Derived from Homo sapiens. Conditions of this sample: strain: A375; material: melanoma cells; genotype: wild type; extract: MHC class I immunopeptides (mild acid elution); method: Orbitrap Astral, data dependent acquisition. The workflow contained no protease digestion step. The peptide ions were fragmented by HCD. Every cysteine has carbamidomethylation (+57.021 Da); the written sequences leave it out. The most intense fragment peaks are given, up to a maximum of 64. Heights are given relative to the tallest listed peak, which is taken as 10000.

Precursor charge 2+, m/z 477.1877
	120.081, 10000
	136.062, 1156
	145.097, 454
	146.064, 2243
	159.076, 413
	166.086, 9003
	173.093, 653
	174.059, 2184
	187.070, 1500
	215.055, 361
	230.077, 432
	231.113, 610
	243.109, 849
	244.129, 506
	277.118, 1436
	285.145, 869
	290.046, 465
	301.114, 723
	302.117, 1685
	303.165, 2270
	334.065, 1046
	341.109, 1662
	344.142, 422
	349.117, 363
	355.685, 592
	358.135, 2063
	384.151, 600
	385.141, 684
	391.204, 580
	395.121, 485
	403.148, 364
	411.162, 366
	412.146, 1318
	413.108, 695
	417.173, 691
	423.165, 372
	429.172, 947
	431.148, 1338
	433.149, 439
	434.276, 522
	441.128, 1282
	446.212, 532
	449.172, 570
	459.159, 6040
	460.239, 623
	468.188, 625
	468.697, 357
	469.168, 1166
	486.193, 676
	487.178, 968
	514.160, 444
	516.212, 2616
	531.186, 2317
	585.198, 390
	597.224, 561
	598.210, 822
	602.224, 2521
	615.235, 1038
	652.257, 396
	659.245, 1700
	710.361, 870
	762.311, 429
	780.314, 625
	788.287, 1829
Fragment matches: 166.09 -> y1, 652.26 -> y6, 780.31 -> y7, 174.06 -> b1, 302.12 -> b2, 531.19 -> b4, 602.22 -> b5, 659.25 -> b6, 788.29 -> b7, 277.12 -> y2-H2O, 762.31 -> y7-H2O, 514.16 -> b4-NH3, 585.20 -> b5-NH3, 146.06 -> a1, 159.08 -> internal DA-CO, 187.07 -> internal DA, 230.08 -> internal ND, 243.11 -> internal QN, 301.11 -> internal NDA, 358.14 -> internal QND, 429.17 -> internal QNDA, 120.08 -> immonium F
Matches:
1. (+42.01)-MQNDAGEF, probability 0.99
Modified residues: acetylation on the N-terminus
Formula: C39H56N10O16S
Calculated mass: 952.3596 Da
Share of listed intensity explained: 53%
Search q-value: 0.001
Protein match: Small ribosomal subunit protein eS21 (RPS21, P63220)
Organism: Homo sapiens
Neutral mass: 952.361 Da
Order taken from the database: N3-D4